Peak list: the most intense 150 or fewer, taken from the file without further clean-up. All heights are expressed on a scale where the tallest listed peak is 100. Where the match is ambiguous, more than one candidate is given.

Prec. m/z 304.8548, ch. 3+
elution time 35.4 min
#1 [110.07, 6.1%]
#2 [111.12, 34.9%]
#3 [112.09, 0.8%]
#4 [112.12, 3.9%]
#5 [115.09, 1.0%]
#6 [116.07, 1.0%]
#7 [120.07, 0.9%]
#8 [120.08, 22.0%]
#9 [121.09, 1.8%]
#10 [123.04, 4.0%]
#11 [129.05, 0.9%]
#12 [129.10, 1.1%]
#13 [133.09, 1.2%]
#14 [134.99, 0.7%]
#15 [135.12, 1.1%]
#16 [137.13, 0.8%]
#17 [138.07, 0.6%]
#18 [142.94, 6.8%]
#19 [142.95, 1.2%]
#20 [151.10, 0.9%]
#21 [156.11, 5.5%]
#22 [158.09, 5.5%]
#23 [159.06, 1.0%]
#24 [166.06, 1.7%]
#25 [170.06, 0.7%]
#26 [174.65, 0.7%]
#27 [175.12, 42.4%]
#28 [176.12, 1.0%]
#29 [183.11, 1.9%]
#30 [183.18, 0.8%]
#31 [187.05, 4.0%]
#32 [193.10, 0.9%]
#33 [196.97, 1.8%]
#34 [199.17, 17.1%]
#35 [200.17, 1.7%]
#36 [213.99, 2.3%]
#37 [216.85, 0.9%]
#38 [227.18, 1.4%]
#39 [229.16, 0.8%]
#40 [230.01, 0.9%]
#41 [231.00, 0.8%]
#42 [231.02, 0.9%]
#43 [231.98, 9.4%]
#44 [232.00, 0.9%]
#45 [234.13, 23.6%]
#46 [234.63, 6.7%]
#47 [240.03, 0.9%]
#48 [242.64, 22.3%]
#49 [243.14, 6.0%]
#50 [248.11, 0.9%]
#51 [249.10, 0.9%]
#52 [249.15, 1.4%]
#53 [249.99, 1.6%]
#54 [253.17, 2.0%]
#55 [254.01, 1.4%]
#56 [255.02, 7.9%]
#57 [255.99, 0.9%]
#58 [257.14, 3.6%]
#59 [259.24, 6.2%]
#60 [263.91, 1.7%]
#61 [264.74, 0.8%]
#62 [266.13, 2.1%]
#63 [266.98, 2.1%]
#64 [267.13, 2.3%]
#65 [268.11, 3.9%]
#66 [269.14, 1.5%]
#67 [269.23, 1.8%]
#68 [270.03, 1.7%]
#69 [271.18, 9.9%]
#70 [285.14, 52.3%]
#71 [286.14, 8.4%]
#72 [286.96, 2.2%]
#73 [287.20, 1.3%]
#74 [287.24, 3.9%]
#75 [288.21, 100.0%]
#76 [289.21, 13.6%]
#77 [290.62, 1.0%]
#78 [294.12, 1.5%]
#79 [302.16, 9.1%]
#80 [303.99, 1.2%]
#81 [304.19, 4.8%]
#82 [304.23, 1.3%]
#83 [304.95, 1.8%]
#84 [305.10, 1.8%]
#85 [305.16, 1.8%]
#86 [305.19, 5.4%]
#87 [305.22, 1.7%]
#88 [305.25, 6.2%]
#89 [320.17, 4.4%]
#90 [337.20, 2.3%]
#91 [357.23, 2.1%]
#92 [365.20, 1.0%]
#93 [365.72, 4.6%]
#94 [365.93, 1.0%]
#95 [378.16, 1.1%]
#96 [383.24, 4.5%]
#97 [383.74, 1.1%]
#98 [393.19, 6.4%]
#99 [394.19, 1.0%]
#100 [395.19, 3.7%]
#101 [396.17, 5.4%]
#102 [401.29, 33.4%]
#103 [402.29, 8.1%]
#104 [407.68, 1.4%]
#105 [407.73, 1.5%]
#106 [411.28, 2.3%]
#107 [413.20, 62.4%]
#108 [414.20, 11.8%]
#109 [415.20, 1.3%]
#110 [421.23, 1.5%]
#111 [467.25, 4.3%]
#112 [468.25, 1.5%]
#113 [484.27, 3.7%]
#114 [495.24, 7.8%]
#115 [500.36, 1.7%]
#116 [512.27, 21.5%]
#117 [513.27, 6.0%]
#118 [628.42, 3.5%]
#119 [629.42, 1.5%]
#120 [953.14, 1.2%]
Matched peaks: 288.21 -> y(2); 413.20 -> b(3); 285.14 -> b(2); 175.12 -> y(1); 401.29 -> y(3); 120.08 -> immonium F; 512.27 -> b(4); 289.21 -> y(2) M+1; 414.20 -> b(3) M+1; 271.18 -> y(2)-NH3; 286.14 -> b(2) M+1; 402.29 -> y(3) M+1; 495.24 -> b(4)-NH3; 110.07 -> immonium H; 513.27 -> b(4) M+1; 158.09 -> y(1)-NH3; 396.17 -> b(3)-NH3; 383.24 -> y(6)++; 484.27 -> a(4); 395.19 -> b(3)-H2O; 257.14 -> a(2); 628.42 -> y(5); 267.13 -> b(2)-H2O; 266.13 -> HQ internal; 121.09 -> immonium F M+1; 500.36 -> y(4); 629.42 -> y(5) M+1; 227.18 -> II internal; 415.20 -> b(3) M+2; 383.74 -> y(6)++ M+1; 176.12 -> y(1) M+1; 365.20 -> HQV internal; 112.09 -> immonium R-NH3
Interpretation: FHQVIIR
Est. probability: 98%
Modified residues: none

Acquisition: The sample is from Homo sapiens. The peptide ions were fragmented by HCD.